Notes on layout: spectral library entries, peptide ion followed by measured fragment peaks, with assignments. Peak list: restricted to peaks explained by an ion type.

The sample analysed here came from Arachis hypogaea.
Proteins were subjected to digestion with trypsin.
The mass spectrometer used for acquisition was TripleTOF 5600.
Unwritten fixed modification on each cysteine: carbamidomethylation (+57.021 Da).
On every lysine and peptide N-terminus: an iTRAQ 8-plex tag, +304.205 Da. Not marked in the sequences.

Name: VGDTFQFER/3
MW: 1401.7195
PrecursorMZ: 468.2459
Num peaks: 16
175.118 100 y1
304.159 26 y2
305.212 72 tag ion
376.282 26 a1
404.272 36 b1
451.229 96 y3
461.307 28 b2
561.284 22 y4-H2O
562.274 75 y4-NH3
576.331 100 b3
579.290 97 y4
659.364 32 b4-H2O
677.365 57 b4
709.325 8 y5-NH3
726.366 51 y5
999.441 28 y8
Certainty: 99%

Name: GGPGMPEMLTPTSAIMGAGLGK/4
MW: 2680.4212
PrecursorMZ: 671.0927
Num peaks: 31
104.053 12 imm. M
143.117 8 int GL-CO
171.112 9 int GL
181.097 6 int TP-H2O
199.109 18 int TP
227.103 31 int PE
268.129 16 int PTS-H2O
286.141 5 int PTS
305.211 7 tag ion
357.176 15 int PTSA
358.143 15 int MPE
362.234 12 b1
419.250 21 b2
451.315 17 y1
470.254 7 int PTSAI
508.335 74 y2
572.279 6 int PEMLT
573.326 60 b4
621.426 9 y3
676.369 33 a5
678.443 24 y4
704.371 100 b5
749.477 5 y5
806.494 21 y6
930.461 53 b7
931.480 9 b7 isotope
937.533 9 y7
1061.502 20 b8
1062.521 6 b8 isotope
1174.563 7 b9
1275.638 10 b10
Certainty: 99%

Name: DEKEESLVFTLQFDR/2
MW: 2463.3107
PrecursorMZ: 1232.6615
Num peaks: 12
175.121 100 y1
420.244 44 b1
549.279 19 b2
678.353 19 y5
779.398 45 y6
926.482 41 y7
958.529 25 y13++
1023.046 33 y14++
1110.621 33 b4
1223.645 64 parent-H2O++
1224.122 53 parent-NH3++
1483.741 19 y12
Certainty: 99%

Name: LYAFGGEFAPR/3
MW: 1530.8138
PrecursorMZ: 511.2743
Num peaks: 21
136.076 79 imm. Y
205.098 21 int FG
255.148 58 y2-NH3
272.175 28 y2
305.216 19 tag ion
326.181 17 y3-NH3
330.156 15 y6-NH3++
343.215 24 y3
390.304 28 a1
418.296 100 b1
490.274 47 y4
505.286 8 parent-H2O+++
553.348 17 a2
581.361 66 b2
619.322 10 y5
652.400 41 b3
676.336 18 y6
733.370 60 y7
880.441 13 y8
951.471 15 y9
1042.571 6 b7
Certainty: 99%